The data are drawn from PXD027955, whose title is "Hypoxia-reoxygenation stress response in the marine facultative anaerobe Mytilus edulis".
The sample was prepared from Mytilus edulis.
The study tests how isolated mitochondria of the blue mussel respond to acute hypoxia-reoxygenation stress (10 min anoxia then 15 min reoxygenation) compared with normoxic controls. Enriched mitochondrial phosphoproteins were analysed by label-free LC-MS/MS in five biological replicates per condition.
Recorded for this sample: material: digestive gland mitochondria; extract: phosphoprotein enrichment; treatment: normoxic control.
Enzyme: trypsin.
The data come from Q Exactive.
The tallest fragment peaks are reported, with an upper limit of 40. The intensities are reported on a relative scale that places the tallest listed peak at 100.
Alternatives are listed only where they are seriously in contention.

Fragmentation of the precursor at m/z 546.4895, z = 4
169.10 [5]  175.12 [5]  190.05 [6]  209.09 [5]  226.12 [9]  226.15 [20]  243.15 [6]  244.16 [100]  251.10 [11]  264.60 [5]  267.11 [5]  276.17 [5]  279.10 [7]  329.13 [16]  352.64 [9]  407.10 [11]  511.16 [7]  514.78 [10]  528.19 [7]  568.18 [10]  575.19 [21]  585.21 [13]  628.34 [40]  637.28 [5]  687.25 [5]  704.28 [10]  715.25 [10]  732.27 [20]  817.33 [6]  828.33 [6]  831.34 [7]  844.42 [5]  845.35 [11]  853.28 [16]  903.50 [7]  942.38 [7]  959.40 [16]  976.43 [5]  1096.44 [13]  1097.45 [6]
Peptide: C[+57.0215]TEHGFINKPAC[+57.0215]MDYDPK
Confidence in the match: 0.99
Alternative assignments: none found
Elemental formula: C93H139N25O30S3
Bond coverage: 9 of 17
Protein's organism: Mytilus edulis
Neutral mass: 2181.929 Da
Peak labels: 244.16 y2, 637.28 y5, 1096.44 y9, 528.19 b4, 264.60 b4++, 585.21 b5, 732.27 b6, 845.35 b7, 959.40 b8, 831.34 b14++, 226.15 y2-H2O, 942.38 b8-NH3, 704.28 a6, 169.10 int(PA), 243.15 int(NK), 251.10 int(DY-CO), 267.11 int(EH), 279.10 int(DY), 329.13 int(PAC[+57.0215]), 407.10 int(C[+57.0215]MD), 575.19 int(PAC[+57.0215]MD)